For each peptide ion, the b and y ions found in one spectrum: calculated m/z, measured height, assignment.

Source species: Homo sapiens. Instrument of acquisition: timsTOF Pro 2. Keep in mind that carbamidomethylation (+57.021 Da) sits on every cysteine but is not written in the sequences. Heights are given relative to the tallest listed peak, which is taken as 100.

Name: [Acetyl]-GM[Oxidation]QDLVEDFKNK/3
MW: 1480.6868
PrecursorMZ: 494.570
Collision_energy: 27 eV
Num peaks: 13
389.251 68 y3
440.232 76 y7++
490.160 74 b4
496.774 91 y8++
536.319 45 y4
554.288 9 y9++
603.244 60 b5
618.317 50 y10++
651.346 44 y5
702.313 60 b6
780.389 59 y6
879.457 100 y7
992.541 42 y8

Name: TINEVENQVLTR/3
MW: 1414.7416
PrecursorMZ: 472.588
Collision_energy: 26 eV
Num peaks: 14
276.167 45 y2
329.182 49 b3
389.251 67 y3
430.235 95 y7++
458.225 26 b4
488.319 100 y4
557.293 27 b5
616.378 49 y5
686.336 44 b6
730.421 27 y6
859.463 34 y7
928.437 81 b8
958.532 36 y8
1087.574 9 y9

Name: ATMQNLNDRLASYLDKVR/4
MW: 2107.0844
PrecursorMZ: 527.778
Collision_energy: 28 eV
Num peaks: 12
402.282 60 y3
517.309 100 y4
610.859 66 y10++
630.393 82 y5
658.325 26 b12++
668.373 85 y11++
781.936 60 y13++
793.457 100 y6
838.958 74 y14++
880.489 56 y7
902.987 75 y15++
951.526 51 y8

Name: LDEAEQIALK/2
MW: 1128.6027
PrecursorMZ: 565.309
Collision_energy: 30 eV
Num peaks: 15
260.197 10 y2
331.234 13 y3
358.161 7 b3
429.198 12 b4
444.318 14 y4
558.241 8 b5
572.377 8 y5
686.299 19 b6
701.419 73 y6
772.456 100 y7
799.383 7 b7
870.420 13 b8
901.499 89 y8
983.504 7 b9
1016.526 73 y9

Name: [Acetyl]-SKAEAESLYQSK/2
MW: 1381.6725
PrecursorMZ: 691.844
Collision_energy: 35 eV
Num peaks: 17
234.145 27 y2
258.145 31 b2
329.182 46 b3
362.203 16 y3
458.225 32 b4
525.267 52 y4
529.262 20 b5
638.351 19 y5
658.304 16 b6
725.383 18 y6
745.336 19 b7
854.425 41 y7
858.420 18 b8
925.463 54 y8
1021.484 39 b9
1054.505 30 y9
1125.542 100 y10

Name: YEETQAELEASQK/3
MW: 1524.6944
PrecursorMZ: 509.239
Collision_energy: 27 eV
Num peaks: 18
275.171 8 y2
293.113 10 b2
362.203 22 y3
422.156 12 b3
433.241 33 y4
523.203 22 b4
552.780 1 y10++
562.283 43 y5
651.262 13 b5
675.367 100 y6
722.299 21 b6
804.410 40 y7
851.342 21 b7
875.447 11 y8
964.426 6 b8
1003.505 8 y9
1093.468 4 b9
1104.553 5 y10

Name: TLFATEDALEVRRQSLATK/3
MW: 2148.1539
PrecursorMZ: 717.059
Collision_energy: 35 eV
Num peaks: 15
215.139 35 b2
362.207 16 b3
433.245 33 b4
529.825 27 y9++
534.292 66 b5
663.335 38 b6
686.407 67 y12++
743.920 40 y13++
803.473 13 y7
808.442 45 y14++
858.966 64 y15++
859.447 27 b15++
894.484 63 y16++
968.018 100 y17++
1024.560 30 y18++

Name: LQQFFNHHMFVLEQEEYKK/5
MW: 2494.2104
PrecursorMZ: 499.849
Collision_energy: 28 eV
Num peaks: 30
242.150 31 b2
275.208 14 y2
370.208 7 b3
412.711 22 y6++
438.271 39 y3
477.232 20 y7++
517.277 14 b4
526.757 32 b8++
533.774 20 y8++
567.314 76 y4
583.309 25 y9++
592.277 29 b9++
664.345 10 b5
665.811 45 b10++
696.356 100 y5
715.345 18 b11++
771.887 16 b12++
790.893 20 y12++
824.415 50 y6
836.409 7 b13++
859.422 19 y13++
900.438 22 b14++
915.447 10 b7
916.443 27 y14++
953.457 50 y7
989.978 9 y15++
1052.506 14 b8
1066.542 50 y8
1165.610 15 y9
1312.678 18 y10

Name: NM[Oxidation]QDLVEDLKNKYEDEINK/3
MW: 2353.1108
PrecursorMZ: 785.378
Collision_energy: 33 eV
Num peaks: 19
262.086 8 b2
503.282 45 y4
576.780 57 y9++
618.309 44 y5
640.828 42 y10++
697.370 100 y11++
717.324 53 b6
722.859 68 b12++
754.883 44 y12++
819.404 82 y13++
868.939 88 y14++
925.481 55 y15++
926.425 69 b15++
961.393 56 b8
982.994 40 y16++
1047.023 70 y17++
1047.488 43 b17++
1120.541 71 y18++
1202.572 19 b10

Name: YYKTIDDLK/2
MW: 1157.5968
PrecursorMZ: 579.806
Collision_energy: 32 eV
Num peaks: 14
260.197 40 y2
327.134 37 b2
375.224 38 y3
455.229 20 b3
490.251 13 y4
556.277 24 b4
603.335 24 y5
669.361 11 b5
704.383 91 y6
784.388 37 b6
832.477 100 y7
899.415 33 b7
995.541 33 y8
1012.499 9 b8

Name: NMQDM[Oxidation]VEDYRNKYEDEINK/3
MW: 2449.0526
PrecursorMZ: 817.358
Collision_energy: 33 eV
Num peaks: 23
246.091 86 b2
374.149 100 b3
489.176 60 b4
503.282 42 y4
618.309 53 y5
636.212 68 b5
735.280 27 b6
736.362 37 y11++
793.876 78 y12++
858.397 55 y13++
864.323 37 b7
907.931 34 y14++
910.415 17 y7
916.883 22 b14++
974.396 36 b15++
979.350 19 b8
981.449 47 y15++
1038.917 47 b16++
1038.963 70 y16++
1095.459 43 b17++
1102.992 90 y17++
1152.481 27 b18++
1152.553 24 y9

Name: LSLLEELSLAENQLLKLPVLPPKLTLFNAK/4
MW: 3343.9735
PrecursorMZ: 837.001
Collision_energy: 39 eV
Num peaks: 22
314.207 35 b3
427.292 18 b4
479.261 51 y4
516.316 65 y9++
556.334 24 b5
564.842 100 y10++
685.377 72 b6
775.987 26 y14++
798.461 41 b7
898.014 23 b16++
934.572 38 y8
953.119 50 y17++
1031.625 46 y9
1074.169 77 y19++
1128.678 44 y10
1138.691 38 y20++
1174.209 100 y21++
1241.762 8 y11
1274.267 48 y23++
1330.809 50 y24++
1437.883 25 y13
1459.852 54 y26++